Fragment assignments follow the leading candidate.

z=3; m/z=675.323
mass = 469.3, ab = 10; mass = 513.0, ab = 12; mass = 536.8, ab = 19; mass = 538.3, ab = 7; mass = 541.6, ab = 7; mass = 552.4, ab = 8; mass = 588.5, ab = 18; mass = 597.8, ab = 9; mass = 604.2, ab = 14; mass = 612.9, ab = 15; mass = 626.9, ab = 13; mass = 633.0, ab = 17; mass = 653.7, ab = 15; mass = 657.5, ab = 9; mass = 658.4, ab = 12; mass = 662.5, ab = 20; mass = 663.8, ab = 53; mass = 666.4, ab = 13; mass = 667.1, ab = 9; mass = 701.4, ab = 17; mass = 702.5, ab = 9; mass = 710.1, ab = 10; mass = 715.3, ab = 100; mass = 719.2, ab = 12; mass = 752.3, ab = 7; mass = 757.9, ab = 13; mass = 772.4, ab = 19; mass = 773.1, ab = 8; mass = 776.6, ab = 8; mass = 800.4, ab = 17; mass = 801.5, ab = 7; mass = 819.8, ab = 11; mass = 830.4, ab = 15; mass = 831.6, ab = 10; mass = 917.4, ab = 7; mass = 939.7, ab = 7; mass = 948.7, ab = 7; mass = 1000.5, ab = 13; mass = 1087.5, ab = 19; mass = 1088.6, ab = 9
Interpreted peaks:
538.3 → y4
830.4 → y6
1000.5 → y8
1087.5 → y9
612.9 → y10²⁺
719.2 → y12²⁺
776.6 → y13²⁺
948.7 → y16²⁺
633.0 → y16³⁺
800.4 → b8
469.3 → b9²⁺
513.0 → b10²⁺
541.6 → b11²⁺
597.8 → b12²⁺
710.1 → y12-H2O²⁺
939.7 → y16-H2O²⁺
772.4 → a8
662.5 → y11²⁺ or b13²⁺
701.4 → y5 or b7
801.5 → b8 iso1
1088.6 → y9 iso1
Peptide call: GASEKDIVHSGLEYTMMR
Conf.: 99%
Calculated mass: 2022.9503 Da
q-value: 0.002
Neutral mass: 2022.947 Da
Peptide ends: one end was not made by the enzyme
Order not shown by the fragments: G1-A2, S3-K5, I7-V8, E13-Y14, T15-R18

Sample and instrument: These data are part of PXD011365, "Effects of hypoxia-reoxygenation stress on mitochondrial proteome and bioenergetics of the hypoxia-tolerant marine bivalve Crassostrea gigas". Sample organism: Magallana gigas. Sample conditions: material: gill mitochondria. enzyme=trypsin. Fragmentation method: CID. MS2 resolution: low (0.5 m/z tolerance).